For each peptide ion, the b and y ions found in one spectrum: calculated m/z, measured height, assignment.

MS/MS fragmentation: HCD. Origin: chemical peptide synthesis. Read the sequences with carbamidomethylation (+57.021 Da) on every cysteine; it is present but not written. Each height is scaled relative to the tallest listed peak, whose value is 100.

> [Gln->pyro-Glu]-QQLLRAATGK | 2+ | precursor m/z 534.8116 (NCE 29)
  [147.113,57.0] = y1
  [204.134,100.0] = y2
  [240.098,24.0] = b2
  [305.182,66.0] = y3
  [311.687,4.0] = b5 2+
  [347.206,7.0] = b6 2+
  [353.182,49.0] = b3
  [358.724,14.0] = y7 2+
  [376.219,14.0] = y4
  [382.724,5.0] = b7 2+
  [415.266,23.0] = y8 2+
  [433.248,4.0] = b8 2+
  [447.256,21.0] = y5
  [461.759,4.0] = b9 2+
  [466.266,6.0] = b4
  [603.357,43.0] = y6
  [622.367,27.0] = b5
  [693.404,23.0] = b6
  [716.441,22.0] = y7
  [764.441,77.0] = b7
  [829.525,11.0] = y8
  [865.489,89.0] = b8
  [922.510,82.0] = b9

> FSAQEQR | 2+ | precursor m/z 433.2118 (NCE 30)
  [175.119,19.0] = y1
  [235.108,22.0] = b2
  [280.643,2.0] = y4 2+
  [303.178,22.0] = y2
  [316.162,2.0] = y5 2+
  [432.220,27.0] = y3
  [560.279,35.0] = y4
  [631.316,98.0] = y5
  [718.348,100.0] = y6

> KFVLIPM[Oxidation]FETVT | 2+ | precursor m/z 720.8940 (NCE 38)
  [120.066,13.0] = y1
  [219.134,10.0] = y2
  [276.171,12.0] = b2
  [320.182,2.0] = y3
  [349.734,8.0] = b6 2+
  [375.239,24.0] = b3
  [423.251,2.0] = b7 2+
  [488.323,56.0] = b4
  [601.407,100.0] = b5
  [698.460,2.0] = b6
  [840.381,6.0] = y7
  [845.495,15.0] = b7
  [992.564,5.0] = b8
  [1121.606,1.0] = b9
  [1222.654,1.0] = b10

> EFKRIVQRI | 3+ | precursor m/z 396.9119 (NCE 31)
  [132.102,15.4] = y1
  [288.203,9.2] = y2
  [392.761,81.5] = y6 2+
  [416.262,86.2] = y3
  [456.809,100.0] = y7 2+
  [515.330,73.9] = y4
  [529.317,20.0] = b8 2+
  [530.343,41.5] = y8 2+
  [628.414,32.3] = y5

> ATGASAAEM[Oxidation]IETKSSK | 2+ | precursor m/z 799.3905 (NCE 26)
  [301.151,19.5] = b4
  [321.177,29.3] = y3
  [388.183,19.5] = b5
  [459.220,17.1] = b6
  [550.320,26.8] = y5
  [649.319,73.2] = y12 2+
  [659.299,24.4] = b8
  [679.362,34.2] = y6
  [713.348,100.0] = y14 2+
  [763.872,21.9] = y15 2+
  [792.446,19.5] = y7
  [939.482,34.2] = y8
  [1068.524,63.4] = y9
  [1139.561,92.7] = y10
  [1210.598,24.4] = y11
  [1297.630,21.9] = y12

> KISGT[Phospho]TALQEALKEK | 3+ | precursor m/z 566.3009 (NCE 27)
  [147.113,15.9] = y1
  [242.186,14.8] = b2
  [276.155,13.6] = y2
  [294.689,6.8] = y5 2+
  [404.250,13.6] = y3
  [423.240,25.0] = y7 2+
  [426.715,6.8] = b8 2+
  [479.782,14.8] = y8 2+
  [490.744,4.5] = b9 2+
  [515.301,15.9] = y9 2+
  [517.334,21.6] = y4
  [555.266,12.5] = b10 2+
  [565.824,54.6] = y10 2+
  [588.372,38.7] = y5
  [684.842,10.2] = y12 2+
  [717.414,79.6] = y6
  [728.358,100.0] = y13 2+
  [739.339,54.6] = b7
  [775.895,11.4] = b14 2+
  [784.900,64.8] = y14 2+
  [845.473,57.9] = y7
  [852.423,37.5] = b8
  [958.557,9.1] = y8
  [1029.594,5.7] = y9

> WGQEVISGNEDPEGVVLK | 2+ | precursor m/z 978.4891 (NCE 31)
  [147.113,11.0] = y1
  [244.108,7.0] = b2
  [260.197,14.0] = y2
  [359.265,19.0] = y3
  [372.167,29.0] = b3
  [458.334,4.0] = y4
  [501.209,31.0] = b4
  [515.355,18.0] = y5
  [600.278,22.0] = b5
  [644.398,3.0] = y6
  [713.362,11.0] = b6
  [728.388,2.0] = y14 2+
  [741.451,100.0] = y7
  [800.394,2.0] = b7
  [856.477,12.0] = y8
  [985.520,7.0] = y9
  [1099.563,8.0] = y10
  [1156.584,32.0] = y11
  [1215.528,5.0] = b11
  [1243.616,73.0] = y12
  [1356.701,51.0] = y13
  [1455.769,14.0] = y14
  [1584.812,6.0] = y15

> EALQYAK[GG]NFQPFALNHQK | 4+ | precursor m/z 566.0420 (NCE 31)
  [147.113,6.0] = y1
  [201.087,12.0] = b2
  [275.171,6.0] = y2
  [314.171,5.0] = b3
  [318.843,4.0] = y8 3+
  [320.182,2.0] = y5 2+
  [412.230,9.0] = y3
  [429.235,6.0] = y7 2+
  [442.230,5.0] = b4
  [459.738,2.0] = b7 2+
  [477.761,100.0] = y8 2+
  [516.759,2.0] = b8 2+
  [526.273,17.0] = y4
  [529.279,6.0] = y12 3+
  [541.791,3.0] = y9 2+
  [552.958,4.0] = y13 3+
  [590.293,2.0] = b9 2+
  [605.293,4.0] = b5
  [607.313,8.0] = y14 3+
  [639.357,21.0] = y5
  [672.346,13.0] = y11 2+
  [676.330,5.0] = b6
  [705.685,2.0] = b17 3+
  [710.394,48.0] = y6
  [793.415,8.0] = y12 2+
  [828.934,7.0] = y13 2+
  [857.463,20.0] = y7
  [910.466,7.0] = y14 2+
  [954.516,74.0] = y8
  [1066.555,2.0] = y17 2+
  [1082.574,2.0] = y9

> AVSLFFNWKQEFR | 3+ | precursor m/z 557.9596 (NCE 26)
  [171.113,16.0] = b2
  [175.119,2.0] = y1
  [258.145,4.0] = b3
  [322.187,5.0] = y2
  [451.230,1.0] = y3
  [504.257,2.0] = y7 2+
  [577.791,9.0] = y8 2+
  [579.289,4.0] = y4
  [651.325,28.0] = y9 2+
  [707.383,3.0] = y5
  [707.867,10.0] = y10 2+
  [751.383,100.0] = y11 2+
  [800.917,2.0] = y12 2+
  [893.463,3.0] = y6
  [1007.506,4.0] = y7
  [1154.574,3.0] = y8

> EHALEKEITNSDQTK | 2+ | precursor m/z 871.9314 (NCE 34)
  [147.113,10.0] = y1
  [248.160,27.0] = y2
  [267.109,95.0] = b2
  [338.146,100.0] = b3
  [376.219,18.0] = y3
  [451.230,28.0] = b4
  [491.246,10.0] = y4
  [578.278,19.0] = y5
  [580.273,28.0] = b5
  [684.326,5.0] = b12 2+
  [692.321,18.0] = y6
  [708.367,8.0] = b6
  [738.881,24.0] = y13 2+
  [748.355,2.0] = b13 2+
  [793.369,44.0] = y7
  [798.879,8.0] = b14 2+
  [807.410,26.0] = y14 2+
  [837.410,14.0] = b7
  [906.453,29.0] = y8
  [950.494,17.0] = b8
  [1035.495,40.0] = y9
  [1051.542,6.0] = b9
  [1163.590,41.0] = y10
  [1292.633,34.0] = y11
  [1367.644,9.0] = b12
  [1405.717,26.0] = y12
  [1476.754,25.0] = y13

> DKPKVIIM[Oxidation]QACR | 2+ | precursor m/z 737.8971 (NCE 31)
  [175.119,5.0] = y1
  [244.129,5.0] = b2
  [335.150,2.0] = y2
  [341.182,1.0] = b3
  [406.187,4.0] = y3
  [469.277,5.0] = b4
  [534.245,5.0] = y4
  [567.810,7.0] = y9 2+
  [568.345,9.0] = b5
  [616.336,100.0] = y10 2+
  [680.384,23.0] = y11 2+
  [681.281,12.0] = y5
  [681.429,4.0] = b6
  [794.365,22.0] = y6
  [907.449,36.0] = y7
  [1006.517,32.0] = y8
  [1134.612,9.0] = y9
  [1231.665,22.0] = y10

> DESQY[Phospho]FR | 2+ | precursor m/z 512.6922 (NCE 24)
  [175.119,4.0] = y1
  [245.077,53.0] = b2
  [322.187,11.0] = y2
  [332.109,7.0] = b3
  [347.141,3.0] = y4 2+
  [390.657,42.0] = y5 2+
  [455.179,2.0] = y6 2+
  [460.167,3.0] = b4
  [565.217,38.0] = y3
  [693.276,22.0] = y4
  [703.197,2.0] = b5
  [780.308,100.0] = y5

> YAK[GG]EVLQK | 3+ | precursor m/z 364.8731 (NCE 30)
  [147.113,74.0] = y1
  [194.631,11.0] = y3 2+
  [235.108,57.0] = b2
  [275.171,47.0] = y2
  [388.255,100.0] = y3
  [477.246,24.0] = b3
  [487.324,46.0] = y4
  [606.288,8.0] = b4
  [616.366,73.0] = y5